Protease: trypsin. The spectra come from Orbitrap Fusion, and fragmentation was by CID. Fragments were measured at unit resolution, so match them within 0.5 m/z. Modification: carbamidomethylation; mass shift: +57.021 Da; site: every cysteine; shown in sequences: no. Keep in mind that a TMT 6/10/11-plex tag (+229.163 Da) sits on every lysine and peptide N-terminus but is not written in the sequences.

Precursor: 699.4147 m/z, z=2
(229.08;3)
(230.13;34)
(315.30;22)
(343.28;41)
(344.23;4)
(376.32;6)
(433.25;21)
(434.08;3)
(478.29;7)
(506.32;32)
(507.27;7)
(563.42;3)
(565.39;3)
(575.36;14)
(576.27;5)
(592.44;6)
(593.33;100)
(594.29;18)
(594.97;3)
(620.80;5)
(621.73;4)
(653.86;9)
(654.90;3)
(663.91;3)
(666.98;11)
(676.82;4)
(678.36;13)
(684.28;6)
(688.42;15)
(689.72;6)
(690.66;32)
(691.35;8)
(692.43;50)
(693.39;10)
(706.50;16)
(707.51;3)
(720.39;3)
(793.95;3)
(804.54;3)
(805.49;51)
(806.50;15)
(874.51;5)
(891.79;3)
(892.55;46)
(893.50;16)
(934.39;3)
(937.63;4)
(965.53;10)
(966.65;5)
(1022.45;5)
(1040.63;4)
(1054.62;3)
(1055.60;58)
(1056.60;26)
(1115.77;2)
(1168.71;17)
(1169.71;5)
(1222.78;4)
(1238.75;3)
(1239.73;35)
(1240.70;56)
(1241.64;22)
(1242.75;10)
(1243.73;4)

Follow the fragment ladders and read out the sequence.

The precursor's neutral mass is 1396.815 Da, given m/z 699.4147 and charge 2+.

Reading the y ions from the C-terminus, with water plus a proton (19.018) as the start:
y1 376.32: +357.30 = K(+229.16)
y2 433.25: +56.93 = G
y4 692.43: +259.18 = possibly C(+57.02) + V, or M + Q
y5 805.49: +113.06 = L/I
y6 892.55: +87.06 = S
y7 1055.60: +163.05 = Y
Delta mass, final y ion to intact peptide (MH+): 342.22 = L/I with the terminal +229.16

b series read N-terminus first; origin at a proton (1.007):
b1 343.28: +342.27 = L/I with the terminal +229.16
b2 506.32: +163.04 = Y
b4 706.50: +200.18 = possibly A + E, or L/I + S, or T + V
b6 965.53: +259.03 = possibly C(+57.02) + V, or M + Q
b7 1022.45: +56.92 = G
Remaining mass between the last b ion and MH+ - H2O: 357.36 = K(+229.16)

So far the sequence reads LYSL{259.03}GK, with masses in place of the unread parts. Mass does not tell L from I, so L stands for either.

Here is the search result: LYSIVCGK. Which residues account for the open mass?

VC[+57.0215] accounts for the 259.03 gap (calc. 259.099).
The whole peptide comes to 1396.815 Da, against 1396.815 measured.

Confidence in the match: 99%
Fragment annotation:
- 315.30: a1
- 343.28: b1
- 376.32: y1
- 433.25: y2
- 434.08: y2 13C
- 478.29: a2
- 506.32: b2
- 507.27: b2 13C
- 565.39: a3
- 575.36: b3-H2O or y3-H2O
- 593.33: y3 or b3
- 688.42: b4-H2O
- 690.66: prec-H2O(2+)
- 692.43: y4
- 693.39: y4 13C
- 706.50: b4
- 707.51: b4 13C
- 805.49: y5
- 806.50: y5 13C
- 874.51: y6-H2O
- 892.55: y6
- 893.50: y6 13C
- 937.63: a6
- 965.53: b6
- 966.65: b6 13C
- 1022.45: b7
- 1055.60: y7
- 1056.60: y7 13C